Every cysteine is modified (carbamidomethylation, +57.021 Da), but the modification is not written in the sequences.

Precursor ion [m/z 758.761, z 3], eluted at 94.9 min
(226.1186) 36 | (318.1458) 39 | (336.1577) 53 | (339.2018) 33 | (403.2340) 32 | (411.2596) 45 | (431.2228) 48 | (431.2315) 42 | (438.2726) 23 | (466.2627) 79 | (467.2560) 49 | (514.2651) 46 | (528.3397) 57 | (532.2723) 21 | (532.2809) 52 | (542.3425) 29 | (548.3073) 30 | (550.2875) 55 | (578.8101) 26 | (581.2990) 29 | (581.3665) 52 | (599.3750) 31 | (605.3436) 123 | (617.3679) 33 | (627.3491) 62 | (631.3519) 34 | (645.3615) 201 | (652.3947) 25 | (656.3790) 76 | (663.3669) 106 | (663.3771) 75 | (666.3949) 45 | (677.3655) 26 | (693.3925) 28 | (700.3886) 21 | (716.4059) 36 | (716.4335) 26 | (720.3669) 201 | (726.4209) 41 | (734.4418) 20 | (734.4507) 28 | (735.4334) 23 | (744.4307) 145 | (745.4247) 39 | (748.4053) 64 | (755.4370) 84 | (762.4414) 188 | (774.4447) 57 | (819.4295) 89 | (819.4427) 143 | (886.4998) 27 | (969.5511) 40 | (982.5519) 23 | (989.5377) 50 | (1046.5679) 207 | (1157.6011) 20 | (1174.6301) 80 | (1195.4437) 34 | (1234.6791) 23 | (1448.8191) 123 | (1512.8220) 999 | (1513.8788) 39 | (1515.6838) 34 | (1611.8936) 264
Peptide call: AYTLTLVPQLQGGLVDGM[Oxidation]ILR
How sure: 99%
Calculated mass: 2273.2453 Da | Matched intensity: 70% | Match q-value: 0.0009 | Protein: Tail fiber protein (A0A6M4B7C7) | Precursor neutral mass: 2273.261 Da | Termini: one end was not made by the enzyme | Order taken from the database: A1-T3, L4-T5, P8-L10, G13-L14, G17-R21
Marked peaks:
- 226.1186: internal PQ
- 318.1458: b3-H2O+
- 336.1577: b3+
- 339.2018: internal PQL
- 411.2596: internal TLVP
- 431.2315: b4-H2O+
- 438.2726: internal LVPQ
- 532.2723: b5-H2O+
- 550.2875: b5+
- 578.8101: y11-H2O++
- 605.3436: y5+
- 645.3615: b6-H2O+
- 663.3669: b6+
- 720.3669: y6+
- 734.4418: a7+
- 744.4307: b7-H2O+
- 748.4053: y14-NH3++
- 755.4370: y7-CH4SO+
- 762.4414: b7+
- 819.4427: y7+
- 969.5511: b9-H2O+
- 989.5377: y9+
- 1046.5679: y10+
- 1157.6011: y11-NH3+
- 1174.6301: y11+
- 1448.8191: y14-CH4SO+
- 1512.8220: y14+
- 1611.8936: y15+

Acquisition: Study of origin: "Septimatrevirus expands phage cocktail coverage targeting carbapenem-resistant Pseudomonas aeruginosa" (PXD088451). Peptides were produced with trypsin as the protease. The mass spectrometer used for acquisition was timsTOF HT.